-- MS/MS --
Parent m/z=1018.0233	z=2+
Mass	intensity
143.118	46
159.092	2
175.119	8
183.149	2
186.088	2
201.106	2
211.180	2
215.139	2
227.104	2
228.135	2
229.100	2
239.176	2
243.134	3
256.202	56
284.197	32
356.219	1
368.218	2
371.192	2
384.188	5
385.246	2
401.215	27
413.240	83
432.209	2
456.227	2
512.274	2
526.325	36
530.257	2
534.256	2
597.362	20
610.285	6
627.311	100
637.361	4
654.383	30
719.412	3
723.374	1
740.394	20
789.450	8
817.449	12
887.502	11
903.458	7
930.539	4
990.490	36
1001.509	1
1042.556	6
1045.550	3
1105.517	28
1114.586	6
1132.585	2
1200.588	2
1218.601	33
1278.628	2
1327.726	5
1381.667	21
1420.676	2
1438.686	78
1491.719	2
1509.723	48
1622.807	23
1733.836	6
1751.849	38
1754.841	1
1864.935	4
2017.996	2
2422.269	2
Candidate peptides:
1. (cam)-IIELAGYLDSYIPEPER [85%]
Error: +0.5 ppm; Matched intensity: 93%; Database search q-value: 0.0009; Stretches of unproven order: P15-E16
Peak labels: a(1) 143.118 | y(1) 175.119 | IE-28 internal 215.139 | PE internal 227.104 | IE internal 243.134 | a(2) 256.202 | b(2) 284.197 | IEL internal 356.219 | ELAG internal 371.192 | y(3)-17 384.188 | a(3) 385.246 | y(3) 401.215 | b(3) 413.240 | b(4) 526.325 | y(4) 530.257 | b(5) 597.362 | y(5)-17 610.285 | y(5) 627.311 | b(6) 654.383 | y(6)-17 723.374 | y(6) 740.394 | a(7) 789.450 | b(7) 817.449 | y(7) 903.458 | b(8) 930.539 | y(8) 990.490 | b(9) 1045.550 | y(9) 1105.517 | b(10)-18 1114.586 | b(10) 1132.585 | y(10)-18 1200.588 | y(10) 1218.601 | y(11) 1381.667 | y(12)-18 1420.676 | y(12) 1438.686 | y(13)-18 1491.719 | y(13) 1509.723 | y(14) 1622.807 | y(15)-18 1733.836 | y(15) 1751.849 | y(16) 1864.935

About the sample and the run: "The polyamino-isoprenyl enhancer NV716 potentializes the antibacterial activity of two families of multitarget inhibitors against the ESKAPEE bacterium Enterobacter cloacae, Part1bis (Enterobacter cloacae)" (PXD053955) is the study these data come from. Sample organism: Enterobacter cloacae. Sample conditions: strain: ATCC 23355; material: cell lysate; extract: streptavidin enrichment of click-labelled proteins. The digest was prepared with trypsin. Note that the instrument was Q Exactive Plus. These are deconvoluted peaks, so an ion of higher charge, the precursor included, can appear at its 1+ m/z.